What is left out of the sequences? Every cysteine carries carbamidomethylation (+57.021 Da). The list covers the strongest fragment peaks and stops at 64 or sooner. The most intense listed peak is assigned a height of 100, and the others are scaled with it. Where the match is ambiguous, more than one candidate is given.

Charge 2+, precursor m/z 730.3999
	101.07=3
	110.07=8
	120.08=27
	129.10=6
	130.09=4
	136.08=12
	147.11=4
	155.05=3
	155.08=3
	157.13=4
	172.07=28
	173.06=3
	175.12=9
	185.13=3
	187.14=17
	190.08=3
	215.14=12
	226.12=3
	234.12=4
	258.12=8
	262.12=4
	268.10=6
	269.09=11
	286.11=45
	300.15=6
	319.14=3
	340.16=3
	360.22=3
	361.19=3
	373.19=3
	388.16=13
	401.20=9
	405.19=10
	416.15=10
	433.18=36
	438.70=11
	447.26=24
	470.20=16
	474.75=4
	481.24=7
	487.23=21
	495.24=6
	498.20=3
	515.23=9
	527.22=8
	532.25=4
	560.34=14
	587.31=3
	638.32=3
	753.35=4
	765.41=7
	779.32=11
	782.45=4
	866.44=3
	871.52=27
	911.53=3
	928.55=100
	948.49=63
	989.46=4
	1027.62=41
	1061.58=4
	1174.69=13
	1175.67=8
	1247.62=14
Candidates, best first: {"NGNFVGPTIISNVK": "secure, 99%"}
Formula: C65H106N18O20; Explained intensity: 63%; Bond coverage: 9 of 13; Protein: Methylmalonate-semialdehyde/malonate-semialdehyde dehydrogenase [acylating], mitochondrial (ALDH6A1, Q02252); Organism: Homo sapiens; Neutral mass: 1458.785 Da
Fragment matches:
	101.07=3 unassigned
	110.07=8 unassigned
	120.08=27 imm. F
	129.10=6 y1-H2O
	130.09=4 y1-NH3
	136.08=12 unassigned
	147.11=4 y1
	155.05=3 b2-NH3
	155.08=3 internal GP
	157.13=4 unassigned
	172.07=28 b2
	173.06=3 unassigned
	175.12=9 unassigned
	185.13=3 unassigned
	187.14=17 internal TI-CO
	190.08=3 unassigned
	215.14=12 internal TI
	226.12=3 unassigned
	234.12=4 internal NF-CO
	258.12=8 a3
	262.12=4 internal NF
	268.10=6 b3-H2O
	269.09=11 b3-NH3
	286.11=45 b3
	300.15=6 unassigned
	319.14=3 internal GNF
	340.16=3 unassigned
	360.22=3 y3
	361.19=3 internal NFV
	373.19=3 unassigned
	388.16=13 unassigned
	401.20=9 unassigned
	405.19=10 a4
	416.15=10 b4-NH3
	433.18=36 b4
	438.70=11 unassigned
	447.26=24 y4
	470.20=16 unassigned
	474.75=4 unassigned
	481.24=7 unassigned
	487.23=21 unassigned
	495.24=6 unassigned
	498.20=3 unassigned
	515.23=9 b5-NH3
	527.22=8 unassigned
	532.25=4 b5
	560.34=14 y5
	587.31=3 unassigned
	638.32=3 unassigned
	753.35=4 unassigned
	765.41=7 unassigned
	779.32=11 unassigned
	782.45=4 unassigned
	866.44=3 unassigned
	871.52=27 y8
	911.53=3 y9-NH3
	928.55=100 y9
	948.49=63 unassigned
	989.46=4 unassigned
	1027.62=41 y10
	1061.58=4 unassigned
	1174.69=13 y11
	1175.67=8 unassigned
	1247.62=14 unassigned

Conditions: Material from Homo sapiens was analysed. Proteins analysed by LC-MS/MS on a Q Exactive. Fragmented using HCD.